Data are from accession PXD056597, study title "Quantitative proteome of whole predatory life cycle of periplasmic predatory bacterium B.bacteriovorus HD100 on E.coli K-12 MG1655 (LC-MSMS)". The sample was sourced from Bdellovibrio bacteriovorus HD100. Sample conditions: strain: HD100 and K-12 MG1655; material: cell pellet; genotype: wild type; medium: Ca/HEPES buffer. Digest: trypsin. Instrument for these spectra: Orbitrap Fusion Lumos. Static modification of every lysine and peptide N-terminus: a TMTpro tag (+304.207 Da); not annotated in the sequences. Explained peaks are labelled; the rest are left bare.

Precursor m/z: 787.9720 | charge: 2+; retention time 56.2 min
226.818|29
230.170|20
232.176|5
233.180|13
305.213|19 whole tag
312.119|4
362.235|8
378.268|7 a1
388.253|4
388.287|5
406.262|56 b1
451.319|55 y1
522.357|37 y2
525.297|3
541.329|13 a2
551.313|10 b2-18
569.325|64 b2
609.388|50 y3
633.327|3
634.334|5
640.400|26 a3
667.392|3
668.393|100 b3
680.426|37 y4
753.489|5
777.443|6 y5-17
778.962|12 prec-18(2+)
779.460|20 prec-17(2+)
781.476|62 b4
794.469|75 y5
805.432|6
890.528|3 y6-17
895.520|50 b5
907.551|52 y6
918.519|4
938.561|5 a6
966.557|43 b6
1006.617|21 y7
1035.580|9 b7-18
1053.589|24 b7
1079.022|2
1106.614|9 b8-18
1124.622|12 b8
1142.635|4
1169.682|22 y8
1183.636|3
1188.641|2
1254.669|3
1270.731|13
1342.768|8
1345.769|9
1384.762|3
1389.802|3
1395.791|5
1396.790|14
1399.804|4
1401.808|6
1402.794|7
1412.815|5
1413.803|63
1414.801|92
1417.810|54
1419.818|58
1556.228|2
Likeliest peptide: TYVINASAK
Assignment confidence: 0.99
Other candidates: -
Molecular formula: C59[13C]14H121N13[15N]4O20; Calculated monoisotopic mass: 1573.9325 Da; Backbone bonds with an ion: 8 of 8; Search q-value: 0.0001; Species: Bdellovibrio bacteriovorus